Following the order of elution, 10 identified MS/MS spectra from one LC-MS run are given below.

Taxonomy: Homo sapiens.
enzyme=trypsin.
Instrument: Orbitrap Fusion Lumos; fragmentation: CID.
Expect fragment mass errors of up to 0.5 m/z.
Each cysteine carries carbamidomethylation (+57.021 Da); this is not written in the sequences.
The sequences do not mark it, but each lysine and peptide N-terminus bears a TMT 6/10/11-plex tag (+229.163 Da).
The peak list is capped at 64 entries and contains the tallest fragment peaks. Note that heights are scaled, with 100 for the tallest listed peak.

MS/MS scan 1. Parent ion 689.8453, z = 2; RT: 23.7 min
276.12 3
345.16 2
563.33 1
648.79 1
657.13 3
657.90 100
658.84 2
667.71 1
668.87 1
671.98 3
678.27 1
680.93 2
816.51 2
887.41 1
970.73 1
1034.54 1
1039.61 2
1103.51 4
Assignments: 276.12 = y2+, 345.16 = b1+, 1103.51 = b9+, 680.93 = prec-H2O++
Plausible peptides:
- DM(ox)APGLGSETR 0.90
PTMs: oxidation on M2
Error: -0.1 ppm
Bond coverage: 2 of 10

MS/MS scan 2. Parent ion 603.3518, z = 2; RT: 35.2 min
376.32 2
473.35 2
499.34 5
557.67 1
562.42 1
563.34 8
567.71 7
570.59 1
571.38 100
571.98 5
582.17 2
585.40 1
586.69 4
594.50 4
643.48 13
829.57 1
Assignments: 376.32 = y1+, 643.48 = y4+, 563.34 = b3+, 594.50 = prec-H2O++
Plausible peptides:
- M(ox)ADGPLK 0.90
PTMs: oxidation on M1
Error: -0.1 ppm
Bond coverage: 2 of 6

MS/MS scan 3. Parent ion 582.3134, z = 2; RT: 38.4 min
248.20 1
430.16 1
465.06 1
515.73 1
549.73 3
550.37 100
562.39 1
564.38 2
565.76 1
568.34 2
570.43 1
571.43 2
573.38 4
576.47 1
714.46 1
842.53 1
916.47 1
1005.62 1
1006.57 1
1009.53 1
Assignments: 714.46 = b5+, 842.53 = b6+, 573.38 = prec-H2O++
Plausible peptides:
- GWAAVQM(ox)R 0.90
PTMs: oxidation on M7
Error: +0.2 ppm
Bond coverage: 2 of 7

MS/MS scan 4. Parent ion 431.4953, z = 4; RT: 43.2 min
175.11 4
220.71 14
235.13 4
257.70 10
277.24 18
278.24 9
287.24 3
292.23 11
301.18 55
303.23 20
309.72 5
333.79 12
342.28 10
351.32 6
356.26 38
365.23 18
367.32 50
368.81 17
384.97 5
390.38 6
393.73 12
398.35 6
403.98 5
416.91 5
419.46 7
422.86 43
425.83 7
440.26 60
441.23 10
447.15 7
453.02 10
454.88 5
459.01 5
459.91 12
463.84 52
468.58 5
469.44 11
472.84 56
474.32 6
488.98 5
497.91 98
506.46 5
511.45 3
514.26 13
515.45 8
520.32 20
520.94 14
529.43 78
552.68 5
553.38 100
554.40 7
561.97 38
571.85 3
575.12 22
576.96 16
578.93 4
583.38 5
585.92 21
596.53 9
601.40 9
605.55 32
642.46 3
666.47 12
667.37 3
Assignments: 175.11 = y1+, 303.23 = y2+, 440.26 = y3+, 220.71 = y3++, 553.38 = y4+, 277.24 = y4++, 666.47 = y5+, 333.79 = y5++, 390.38 = y6++, 425.83 = y7++, 469.44 = y8++, 497.91 = y9++, 561.97 = y10++, 605.55 = y11++, 367.32 = b1+, 514.26 = b2+, 257.70 = b2++, 601.40 = b3+, 301.18 = b3++, 365.23 = b4++, 393.73 = b5++, 472.84 = b7++, 529.43 = b8++, 585.92 = b9++, 642.46 = b10++, 596.53 = y11-H2O++, 583.38 = b3-H2O+, 463.84 = b7-H2O++, 520.32 = b8-H2O++, 576.96 = b9-H2O++, 441.23 = y3+ M+1, 554.40 = y4+ M+1, 667.37 = y5+ M+1
Plausible peptides:
- HFSQGSALILHQR 0.99
PTMs: only the fixed ones
Error: -0.4 ppm
Bond coverage: 12 of 12

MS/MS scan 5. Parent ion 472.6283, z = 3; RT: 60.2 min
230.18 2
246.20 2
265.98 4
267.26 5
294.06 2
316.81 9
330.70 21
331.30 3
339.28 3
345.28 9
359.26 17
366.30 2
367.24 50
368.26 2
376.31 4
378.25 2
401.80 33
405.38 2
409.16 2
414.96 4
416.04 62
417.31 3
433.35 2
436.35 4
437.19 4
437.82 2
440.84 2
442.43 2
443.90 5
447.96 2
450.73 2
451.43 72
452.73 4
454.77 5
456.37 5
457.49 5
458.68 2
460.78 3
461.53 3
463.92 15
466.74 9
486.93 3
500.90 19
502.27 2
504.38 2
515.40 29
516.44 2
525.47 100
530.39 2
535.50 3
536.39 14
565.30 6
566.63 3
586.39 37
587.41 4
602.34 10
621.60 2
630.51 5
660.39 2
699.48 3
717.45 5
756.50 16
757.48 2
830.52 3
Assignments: 246.20 = y2+, 345.28 = y3+, 515.40 = y5+, 586.39 = y6+, 756.50 = y8+, 525.47 = y11++, 367.24 = b1+, 660.39 = b4+, 330.70 = b4++, 717.45 = b5+, 359.26 = b5++, 830.52 = b6+, 416.04 = b6++, 451.43 = b7++, 500.90 = b8++, 536.39 = b9++, 339.28 = a1+, 436.35 = a2+, 466.74 = prec-H2O+++, 368.26 = b1+ M+1, 516.44 = y5+ M+1, 587.41 = y6+ M+1, 757.48 = y8+ M+1
Plausible peptides:
- HPPVGIAVAVAR 0.99
PTMs: only the fixed ones
Error: +1.3 ppm
Bond coverage: 8 of 11

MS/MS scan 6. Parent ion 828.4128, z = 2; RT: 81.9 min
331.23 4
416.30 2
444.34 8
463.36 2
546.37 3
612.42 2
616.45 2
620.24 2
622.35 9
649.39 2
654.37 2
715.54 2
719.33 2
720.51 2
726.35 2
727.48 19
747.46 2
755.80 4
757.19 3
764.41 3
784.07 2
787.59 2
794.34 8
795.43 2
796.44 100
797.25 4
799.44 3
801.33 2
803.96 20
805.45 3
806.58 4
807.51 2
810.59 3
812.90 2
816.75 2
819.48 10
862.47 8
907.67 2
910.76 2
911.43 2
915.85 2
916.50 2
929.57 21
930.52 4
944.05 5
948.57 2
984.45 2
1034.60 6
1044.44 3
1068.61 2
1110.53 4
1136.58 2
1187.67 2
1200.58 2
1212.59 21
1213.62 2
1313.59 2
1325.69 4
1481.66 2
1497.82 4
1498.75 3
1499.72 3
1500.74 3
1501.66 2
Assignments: 726.35 = y5+, 1200.58 = y9+, 1313.59 = y10+, 801.33 = b5+, 1187.67 = b8+, 1481.66 = b10+, 654.37 = b4-H2O+, 819.48 = prec-H2O++
Plausible peptides:
- ILSEEEQEM(ox)FR 0.90
PTMs: oxidation on M9
Error: +2.1 ppm
Bond coverage: 6 of 10

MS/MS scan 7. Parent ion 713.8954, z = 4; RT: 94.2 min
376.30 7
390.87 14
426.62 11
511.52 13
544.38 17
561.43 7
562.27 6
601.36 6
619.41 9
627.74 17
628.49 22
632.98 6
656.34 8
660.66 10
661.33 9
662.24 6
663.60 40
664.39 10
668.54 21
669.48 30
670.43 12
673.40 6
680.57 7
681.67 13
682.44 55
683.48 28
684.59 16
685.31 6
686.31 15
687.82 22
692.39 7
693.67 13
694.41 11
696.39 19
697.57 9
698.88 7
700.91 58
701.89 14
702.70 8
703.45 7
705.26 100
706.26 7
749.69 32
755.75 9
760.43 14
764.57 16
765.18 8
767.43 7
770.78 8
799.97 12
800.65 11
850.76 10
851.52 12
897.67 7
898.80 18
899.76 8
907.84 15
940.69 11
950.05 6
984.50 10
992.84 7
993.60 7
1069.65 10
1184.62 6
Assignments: 376.30 = y1+, 544.38 = y3+, 663.60 = y10++, 749.69 = y12++, 799.97 = y13++, 850.76 = y14++, 907.84 = y15++, 851.52 = b7+, 764.57 = b14++, 669.48 = b12-H2O++, 705.26 = b13-H2O++
Plausible peptides:
- TLPAAPASTNTTATPSLTHM(ox)VPAK 0.90
PTMs: oxidation on M20
Error: +0.2 ppm
Bond coverage: 8 of 23

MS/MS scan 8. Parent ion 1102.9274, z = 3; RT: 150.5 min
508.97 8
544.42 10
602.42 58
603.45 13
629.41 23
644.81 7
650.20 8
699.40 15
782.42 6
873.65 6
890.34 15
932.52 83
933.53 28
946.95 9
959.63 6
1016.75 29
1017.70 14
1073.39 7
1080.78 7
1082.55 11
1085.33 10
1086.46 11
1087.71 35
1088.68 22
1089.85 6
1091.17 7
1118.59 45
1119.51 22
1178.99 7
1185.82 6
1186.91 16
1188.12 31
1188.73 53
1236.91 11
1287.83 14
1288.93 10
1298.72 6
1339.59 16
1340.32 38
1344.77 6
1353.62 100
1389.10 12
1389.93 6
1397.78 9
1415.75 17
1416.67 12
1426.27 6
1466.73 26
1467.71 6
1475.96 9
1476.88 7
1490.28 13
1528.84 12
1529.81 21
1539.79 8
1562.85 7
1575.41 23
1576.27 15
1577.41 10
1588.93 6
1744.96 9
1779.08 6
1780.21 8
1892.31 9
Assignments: 602.42 = y3+, 959.63 = y4+, 1016.75 = y5+, 508.97 = y5++, 1087.71 = y6+, 544.42 = y6++, 1186.91 = y7+, 1287.83 = y8+, 1475.96 = y10+, 1562.85 = y11+, 1779.08 = y13+, 890.34 = y13++, 946.95 = y14++, 1188.12 = y18++, 1339.59 = y21++, 629.41 = b5+, 932.52 = b8+, 1118.59 = b9+, 1415.75 = b12+, 1528.84 = b13+, 1744.96 = b15+, 1353.62 = b23++, 1466.73 = b25++, 1236.91 = y19-H2O++, 1298.72 = b11-H2O+, 1389.10 = y9+ or y22-NH3++, 603.45 = y3+ M+1, 933.53 = b8+ M+1, 1017.70 = y5+ M+1, 1088.68 = y6+ M+1, 1119.51 = b9+ M+1, 1288.93 = y8+ M+1, 1416.67 = b12+ M+1, 1476.88 = y10+ M+1, 1780.21 = y13+ M+1
Plausible peptides:
- VGAGDTSDWPTVLSESSTTVAGKPEK 0.99
PTMs: only the fixed ones
Error: +0.1 ppm
Bond coverage: 14 of 25

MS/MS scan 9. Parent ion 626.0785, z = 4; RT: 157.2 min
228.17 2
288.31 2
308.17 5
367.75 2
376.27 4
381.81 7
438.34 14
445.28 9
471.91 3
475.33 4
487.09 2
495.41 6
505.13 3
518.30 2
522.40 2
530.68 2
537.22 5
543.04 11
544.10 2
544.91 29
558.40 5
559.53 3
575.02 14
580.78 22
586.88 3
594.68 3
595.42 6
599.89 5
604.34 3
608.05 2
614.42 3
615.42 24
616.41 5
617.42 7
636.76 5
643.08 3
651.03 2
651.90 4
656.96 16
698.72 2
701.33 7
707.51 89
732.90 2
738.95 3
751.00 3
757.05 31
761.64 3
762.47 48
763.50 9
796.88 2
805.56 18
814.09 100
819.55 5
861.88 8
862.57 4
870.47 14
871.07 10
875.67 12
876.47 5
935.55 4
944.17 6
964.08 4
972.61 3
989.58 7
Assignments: 288.31 = y2+, 518.30 = y8++, 599.89 = y9++, 656.96 = y10++, 707.51 = y11++, 757.05 = y12++, 543.04 = y13+++, 870.47 = y14++, 580.78 = y14+++, 944.17 = y15++, 445.28 = b2+, 558.40 = b3+, 615.42 = b4+, 762.47 = b5+, 989.58 = b7+, 544.91 = b8++, 595.42 = b9++, 814.09 = y13++ or b12++, 875.67 = y7+ or b6+, 616.41 = b4+ M+1, 763.50 = b5+ M+1
Plausible peptides:
- SQLGFLNVTNYCHLAHELR 0.99
PTMs: only the fixed ones
Error: +0.0 ppm
Bond coverage: 11 of 18

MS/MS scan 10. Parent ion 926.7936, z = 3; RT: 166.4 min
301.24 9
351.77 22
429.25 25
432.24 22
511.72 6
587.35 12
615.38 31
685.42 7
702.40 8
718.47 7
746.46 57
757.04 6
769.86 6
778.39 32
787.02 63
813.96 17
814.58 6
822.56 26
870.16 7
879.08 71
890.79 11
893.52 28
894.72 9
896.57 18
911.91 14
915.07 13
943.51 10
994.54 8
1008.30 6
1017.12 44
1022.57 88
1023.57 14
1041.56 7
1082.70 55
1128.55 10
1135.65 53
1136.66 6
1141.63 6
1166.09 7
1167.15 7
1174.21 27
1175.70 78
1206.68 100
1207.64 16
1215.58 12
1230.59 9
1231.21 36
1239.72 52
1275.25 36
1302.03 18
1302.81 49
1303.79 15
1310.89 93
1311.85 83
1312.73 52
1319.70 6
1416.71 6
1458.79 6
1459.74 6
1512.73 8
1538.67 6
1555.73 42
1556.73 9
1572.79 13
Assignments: 432.24 = y3+, 702.40 = y5+, 351.77 = y5++, 1319.70 = y11+, 1572.79 = y14+, 787.02 = y14++, 822.56 = y15++, 879.08 = y16++, 943.51 = y17++, 1017.12 = y18++, 1082.70 = y19++, 1175.70 = y20++, 1239.72 = y21++, 301.24 = b1+, 429.25 = b2+, 615.38 = b3+, 746.46 = b4+, 893.52 = b5+, 1022.57 = b6+, 1135.65 = b7+, 1206.68 = b8+, 1174.21 = b19++, 1302.81 = b21++, 685.42 = y5-NH3+, 1041.56 = y8-NH3+, 1128.55 = y9-NH3+, 1215.58 = y10-NH3+, 1458.79 = y13-NH3+, 870.16 = y16-H2O++, 1230.59 = y21-H2O++, 587.35 = a3+, 718.47 = a4+, 994.54 = a6+, 894.72 = b5+ M+1, 1023.57 = b6+ M+1, 1136.66 = b7+ M+1, 1207.64 = b8+ M+1
Plausible peptides:
- AQWMFELAPGVSSSNLENRPCR 0.99
PTMs: only the fixed ones
Error: +0.3 ppm
Bond coverage: 12 of 21